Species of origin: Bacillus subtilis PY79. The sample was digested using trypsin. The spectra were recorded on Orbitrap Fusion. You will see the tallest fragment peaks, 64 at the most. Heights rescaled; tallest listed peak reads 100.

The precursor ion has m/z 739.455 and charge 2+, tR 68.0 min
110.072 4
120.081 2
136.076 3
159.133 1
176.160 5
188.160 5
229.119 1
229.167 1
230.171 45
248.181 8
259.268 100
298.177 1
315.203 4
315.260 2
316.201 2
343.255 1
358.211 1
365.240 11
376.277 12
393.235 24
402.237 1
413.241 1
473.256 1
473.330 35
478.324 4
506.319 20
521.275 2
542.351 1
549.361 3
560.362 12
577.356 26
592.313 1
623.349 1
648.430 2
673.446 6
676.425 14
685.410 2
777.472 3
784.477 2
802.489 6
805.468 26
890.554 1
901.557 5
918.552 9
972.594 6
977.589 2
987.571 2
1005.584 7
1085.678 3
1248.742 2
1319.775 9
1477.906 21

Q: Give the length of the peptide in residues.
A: It has 9 residues.

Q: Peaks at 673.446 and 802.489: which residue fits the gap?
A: For a gap of 129.043, the match is glutamate (E), with residue mass 129.043.

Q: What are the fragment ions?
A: 230.171 (cleaved tag); 473.330 (y2); 805.468 (b5); 577.356 (b3); 393.235 (b1); 1477.906 (prec); 506.319 (b2); 676.425 (b4); 560.362 (y3); 376.277 (y1); 365.240 (a1); 918.552 (b6); 1005.584 (b7); 802.489 (y5); 673.446 (y4); 972.594 (y7); 901.557 (y6); 478.324 (a2); 1085.678 (y8); 777.472 (a5); 136.076 (immonium Y); 549.361 (a3); 648.430 (a4); 977.589 (a7); 987.571 (b7-H2O); 784.477 (y5-H2O); 890.554 (a6); 542.351 (y3-H2O); 413.241 (int. LAVE); 229.119 (int. VE); 298.177 (int. LSP)

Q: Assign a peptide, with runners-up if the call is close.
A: (tmt)-YLAVELSPK(tmt)
Probability: 99%

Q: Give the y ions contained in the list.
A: y1, y2, y3, y4, y5, y6, y7 and y8.

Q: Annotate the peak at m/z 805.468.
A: m/z: 805.468 | Ion: b5 | Description: the first 5 residues (YLAVE), charge 1+